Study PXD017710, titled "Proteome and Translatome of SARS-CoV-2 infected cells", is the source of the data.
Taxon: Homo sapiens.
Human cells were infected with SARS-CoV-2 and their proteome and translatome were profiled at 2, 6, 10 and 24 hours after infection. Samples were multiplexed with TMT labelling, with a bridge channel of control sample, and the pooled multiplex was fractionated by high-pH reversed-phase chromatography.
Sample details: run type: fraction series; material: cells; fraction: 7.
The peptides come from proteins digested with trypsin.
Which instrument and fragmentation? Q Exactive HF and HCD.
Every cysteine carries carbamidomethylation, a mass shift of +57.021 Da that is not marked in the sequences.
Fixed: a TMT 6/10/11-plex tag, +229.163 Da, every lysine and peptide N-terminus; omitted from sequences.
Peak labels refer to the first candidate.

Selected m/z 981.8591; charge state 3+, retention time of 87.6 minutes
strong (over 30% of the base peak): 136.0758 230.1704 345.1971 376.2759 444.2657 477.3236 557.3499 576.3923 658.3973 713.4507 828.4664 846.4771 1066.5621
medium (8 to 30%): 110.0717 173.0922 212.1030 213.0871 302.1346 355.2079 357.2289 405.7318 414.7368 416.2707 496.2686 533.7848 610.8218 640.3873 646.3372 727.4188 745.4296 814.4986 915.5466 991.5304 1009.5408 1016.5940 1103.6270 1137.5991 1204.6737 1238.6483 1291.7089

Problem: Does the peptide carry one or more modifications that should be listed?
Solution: No, none to report.

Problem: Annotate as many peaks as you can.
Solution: 376.28 [y1] | 477.32 [y2] | 576.39 [y3] | 713.45 [y4] | 357.23 [y4^2+] | 814.50 [y5] | 915.55 [y6] | 1016.59 [y7] | 1103.63 [y8] | 1204.67 [y9] | 1291.71 [y10] | 345.20 [b1] | 444.27 [b2] | 557.35 [b3] | 658.40 [b4] | 745.43 [b5] | 846.48 [b6] | 1009.54 [b7] | 1066.56 [b8] | 1137.60 [b9] | 1238.65 [b10] | 640.39 [b4-H2O] | 727.42 [b5-H2O] | 828.47 [b6-H2O] | 991.53 [b7-H2O] | 416.27 [a2] | 173.09 [int(AT)] | 302.13 [int(TAE)] | 110.07 [H immonium] | 136.08 [Y immonium] | 230.17 [cleaved tag]

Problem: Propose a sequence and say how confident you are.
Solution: DVLTSTYGATAETLSTSTTTHVTK
Probability: 99%
Runners-up: nothing close

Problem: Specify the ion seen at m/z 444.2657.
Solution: At m/z 444.2657: b2, corresponding to the first 2 residues (DV), charge 1+.